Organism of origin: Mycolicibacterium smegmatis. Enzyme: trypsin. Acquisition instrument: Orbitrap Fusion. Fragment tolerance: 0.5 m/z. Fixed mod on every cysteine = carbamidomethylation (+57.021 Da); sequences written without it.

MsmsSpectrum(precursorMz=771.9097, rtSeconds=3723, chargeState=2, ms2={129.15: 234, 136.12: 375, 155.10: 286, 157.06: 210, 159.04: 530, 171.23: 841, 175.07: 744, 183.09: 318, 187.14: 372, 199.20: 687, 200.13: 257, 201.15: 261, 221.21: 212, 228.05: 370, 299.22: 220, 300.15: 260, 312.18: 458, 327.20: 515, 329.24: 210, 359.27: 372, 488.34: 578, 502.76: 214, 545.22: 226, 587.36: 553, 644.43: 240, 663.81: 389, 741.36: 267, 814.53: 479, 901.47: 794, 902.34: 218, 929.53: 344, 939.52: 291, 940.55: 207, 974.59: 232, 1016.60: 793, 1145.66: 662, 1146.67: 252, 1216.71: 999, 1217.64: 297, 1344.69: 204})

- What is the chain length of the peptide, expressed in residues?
  Residues: 14.

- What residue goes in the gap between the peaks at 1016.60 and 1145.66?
  Taking the difference yields 129.06, in agreement with glutamate (E), residue mass 129.04.

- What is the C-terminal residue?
  The residue is arginine (R).

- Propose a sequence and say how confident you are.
  #1 VVQAESDNLVEALR (0.99)

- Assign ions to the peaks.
  1216.71 y(11) | 171.23 a(2) | 1016.60 y(9) | 175.07 y(1) | 199.20 b(2) | 1145.66 y(10) | 488.34 y(4) | 587.36 y(5) | 327.20 b(3) | 814.53 y(7) | 359.27 y(3) | 929.53 y(8) | 1217.64 y(11) 13C | 939.52 b(9)-NH3 | 1146.67 y(10) 13C | 299.22 a(3) | 157.06 y(1)-H2O | 940.55 b(9)-NH3 13C | 1344.69 y(12)